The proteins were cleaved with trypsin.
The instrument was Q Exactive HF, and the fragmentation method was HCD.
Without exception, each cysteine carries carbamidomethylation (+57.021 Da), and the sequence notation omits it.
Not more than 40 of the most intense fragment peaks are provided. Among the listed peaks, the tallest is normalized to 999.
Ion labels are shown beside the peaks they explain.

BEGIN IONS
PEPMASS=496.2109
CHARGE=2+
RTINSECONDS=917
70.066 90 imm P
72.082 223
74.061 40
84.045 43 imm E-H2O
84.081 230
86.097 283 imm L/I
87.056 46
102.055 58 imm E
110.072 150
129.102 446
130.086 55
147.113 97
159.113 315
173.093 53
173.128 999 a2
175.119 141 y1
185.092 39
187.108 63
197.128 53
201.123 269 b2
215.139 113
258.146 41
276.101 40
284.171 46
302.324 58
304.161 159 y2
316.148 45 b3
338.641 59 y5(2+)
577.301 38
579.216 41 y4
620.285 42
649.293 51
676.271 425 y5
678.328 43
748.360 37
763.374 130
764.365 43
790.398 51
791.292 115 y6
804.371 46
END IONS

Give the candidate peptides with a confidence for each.
SIDPCDER [0.99]

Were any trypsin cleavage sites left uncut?
Missed cleavages: none.

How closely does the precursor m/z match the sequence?
Theoretical m/z 496.2111; mass error -0.4 ppm.

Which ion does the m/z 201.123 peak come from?
At m/z 201.123: b2, corresponding to the first 2 residues (SI), charge 1+.

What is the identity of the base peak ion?
Ion a2 is the peak at m/z 173.128: the first 2 residues (SI), charge 1+, minus CO.